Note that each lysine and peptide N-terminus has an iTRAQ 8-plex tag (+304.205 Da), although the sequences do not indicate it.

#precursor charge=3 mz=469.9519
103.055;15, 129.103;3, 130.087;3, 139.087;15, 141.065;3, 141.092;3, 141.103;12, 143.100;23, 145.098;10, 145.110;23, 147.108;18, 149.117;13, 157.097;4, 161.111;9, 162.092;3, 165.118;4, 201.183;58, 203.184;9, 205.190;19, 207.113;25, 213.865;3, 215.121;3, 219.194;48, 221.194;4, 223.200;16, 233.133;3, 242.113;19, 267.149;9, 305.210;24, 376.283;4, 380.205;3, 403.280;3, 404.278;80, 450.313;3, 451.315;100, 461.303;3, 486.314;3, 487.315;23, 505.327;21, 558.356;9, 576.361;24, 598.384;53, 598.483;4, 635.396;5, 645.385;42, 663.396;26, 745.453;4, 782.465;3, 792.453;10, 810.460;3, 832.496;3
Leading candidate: VTASFFK (99%)
Modified residues: only the fixed ones
Calculated mass: 1406.8383 Da
Error: -3.1 ppm
Cleavages seen: 6 of 6
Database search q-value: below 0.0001
Species: Acanthochromis polyacanthus
Measured neutral mass: 1406.834 Da
Order not fixed by the main ion series: none
Assignments: 305.210 (intact tag), 376.283 (a1), 404.278 (b1), 451.315 (y1), 487.315 (b2-18), 505.327 (b2), 558.356 (b3-18), 576.361 (b3), 598.384 (y2), 635.396 (a4), 645.385 (b4-18), 663.396 (b4), 745.453 (y3), 782.465 (a5), 792.453 (b5-18), 810.460 (b5), 832.496 (y4)

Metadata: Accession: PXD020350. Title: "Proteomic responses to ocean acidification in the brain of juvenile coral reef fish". In terms of species, the sample is from Acanthochromis polyacanthus. Recorded for this sample: material: whole brain; time: juvenile, 5 weeks old; extract: protein, tryptic peptides, SCX fractionated; mixed channels: control and elevated CO2 (short-term, long-term, inter-generational) for sensitive and tolerant parental phenotypes. The protease here was trypsin. Acquired on Q Exactive HF.